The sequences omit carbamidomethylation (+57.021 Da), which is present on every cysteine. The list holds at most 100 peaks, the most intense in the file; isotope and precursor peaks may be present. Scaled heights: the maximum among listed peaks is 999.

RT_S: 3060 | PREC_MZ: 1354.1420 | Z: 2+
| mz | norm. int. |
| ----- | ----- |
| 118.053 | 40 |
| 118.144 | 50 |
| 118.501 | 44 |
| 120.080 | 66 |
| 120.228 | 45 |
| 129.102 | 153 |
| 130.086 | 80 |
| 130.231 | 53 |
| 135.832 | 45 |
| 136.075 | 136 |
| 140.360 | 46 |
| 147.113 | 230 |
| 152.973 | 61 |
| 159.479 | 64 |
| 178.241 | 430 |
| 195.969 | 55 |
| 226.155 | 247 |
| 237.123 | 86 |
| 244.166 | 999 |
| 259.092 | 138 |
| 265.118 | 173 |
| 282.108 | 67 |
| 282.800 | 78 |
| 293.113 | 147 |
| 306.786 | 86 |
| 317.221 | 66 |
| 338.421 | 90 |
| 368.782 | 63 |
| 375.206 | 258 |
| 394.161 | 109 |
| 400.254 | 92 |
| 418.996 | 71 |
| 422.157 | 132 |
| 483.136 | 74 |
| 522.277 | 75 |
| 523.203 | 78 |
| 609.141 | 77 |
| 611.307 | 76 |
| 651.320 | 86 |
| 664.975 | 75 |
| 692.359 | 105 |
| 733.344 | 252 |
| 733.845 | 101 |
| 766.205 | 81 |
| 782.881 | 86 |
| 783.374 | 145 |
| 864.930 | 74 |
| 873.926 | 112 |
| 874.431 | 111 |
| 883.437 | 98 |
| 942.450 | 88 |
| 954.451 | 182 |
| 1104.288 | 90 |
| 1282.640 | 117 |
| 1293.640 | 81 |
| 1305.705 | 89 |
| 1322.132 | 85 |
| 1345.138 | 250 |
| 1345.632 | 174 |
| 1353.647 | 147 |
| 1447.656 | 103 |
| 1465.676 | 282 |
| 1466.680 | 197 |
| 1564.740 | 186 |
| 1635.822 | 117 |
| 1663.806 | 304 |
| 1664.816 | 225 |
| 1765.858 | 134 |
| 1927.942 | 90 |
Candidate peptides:
1. (+42.01)-EQCGPALRPIEGDVVTYEEFMPK: 45%
Observed mass: 2706.269 Da
Fragment ions: 147.11 y1, 244.17 y2, 375.21 y3, 522.28 y4, 651.32 y5, 954.45 b8, 1293.64 b11, 1465.68 b13, 733.34 b13^2, 1564.74 b14, 782.88 b14^2, 1663.81 b15, 1927.94 b17, 129.10 y1-H2O, 130.09 y1-NH3, 226.16 y2-H2O, 282.11 b2-H2O, 1447.66 b13-H2O, 873.93 b16-H2O^2, 1635.82 a15, 1345.14 precursor-H2O^2, 237.12 int TY-CO, 259.09 int EE, 265.12 int TY, 293.11 int YE, 394.16 int TYE, 422.16 int YEE, 523.20 int TYEE, 611.31 int PIEGDV, 120.08 F immonium, 136.08 Y immonium, 733.85 b13^2 iso1, 874.43 b16-H2O^2 iso1, 1345.63 precursor-H2O^2 iso1, 1466.68 b13 iso1, 1664.82 b15 iso1

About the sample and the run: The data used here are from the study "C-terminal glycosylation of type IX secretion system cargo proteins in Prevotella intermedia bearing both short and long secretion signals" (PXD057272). Species: Prevotella intermedia ATCC 25611 = DSM 20706. Sample details: strain: ATCC 25611; medium: brain-heart infusion and tryptic soy broth with hemin, vitamin K and cysteine; time: 24 h growth. The digestion used trypsin. The peptides were measured on Orbitrap Fusion Lumos.